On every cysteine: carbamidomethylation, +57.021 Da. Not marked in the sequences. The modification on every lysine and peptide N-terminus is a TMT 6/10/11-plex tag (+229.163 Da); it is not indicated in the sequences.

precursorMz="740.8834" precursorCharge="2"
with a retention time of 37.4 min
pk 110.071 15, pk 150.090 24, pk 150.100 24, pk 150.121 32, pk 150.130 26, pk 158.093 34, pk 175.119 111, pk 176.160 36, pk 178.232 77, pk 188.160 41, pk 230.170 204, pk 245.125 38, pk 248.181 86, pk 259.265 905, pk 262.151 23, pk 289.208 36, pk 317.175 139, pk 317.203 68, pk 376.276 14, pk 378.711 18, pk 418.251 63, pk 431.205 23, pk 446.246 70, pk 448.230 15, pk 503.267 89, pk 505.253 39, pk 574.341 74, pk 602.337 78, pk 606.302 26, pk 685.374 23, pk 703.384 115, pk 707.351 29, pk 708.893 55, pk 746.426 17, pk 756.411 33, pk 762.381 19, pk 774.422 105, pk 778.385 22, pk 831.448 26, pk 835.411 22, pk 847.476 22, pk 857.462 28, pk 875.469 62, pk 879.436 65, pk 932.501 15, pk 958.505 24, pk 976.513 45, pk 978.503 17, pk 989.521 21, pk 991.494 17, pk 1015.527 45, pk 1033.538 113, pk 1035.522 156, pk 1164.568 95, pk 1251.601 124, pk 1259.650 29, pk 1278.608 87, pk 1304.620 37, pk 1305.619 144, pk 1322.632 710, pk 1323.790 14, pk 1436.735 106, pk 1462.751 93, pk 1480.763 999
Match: SEGVTATTGWSR (confident)
Formula: C60[13C]4H102N17[15N]O22
Mass error: +0.1 ppm
Bonds covered: 11 of 11
Taxon: Bacillus subtilis
Order taken from the database: none
Matched peaks: y1-NH3 = 158.093; y1 = 175.119; tag ion = 230.170; y2-NH3 = 245.125; y2 = 262.151; a1 = 289.208; b1 = 317.203; a2 = 418.251; y3-NH3 = 431.205; b2 = 446.246; y3 = 448.230; b3 = 503.267; y4 = 505.253; a4 = 574.341; b4 = 602.337; y5 = 606.302; b5-H2O = 685.374; b5 = 703.384; y6 = 707.351; a6 = 746.426; b6-H2O = 756.411; b6 = 774.422; y7 = 778.385; a7 = 847.476; b7-H2O = 857.462; b7 = 875.469; y8 = 879.436; b8-H2O = 958.505; b8 = 976.513; y9 = 978.503; b9-H2O = 1015.527; b9 = 1033.538; y10 = 1035.522; y11 = 1164.568; precursor = 1480.763

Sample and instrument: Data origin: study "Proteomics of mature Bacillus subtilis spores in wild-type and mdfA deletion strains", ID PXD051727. Species: Bacillus subtilis PY79. The sample: strain: PY79; material: mature spores; extract: high pH reversed-phase peptide fraction; fraction: 7. Cleaved with trypsin. Which instrument? Orbitrap Fusion.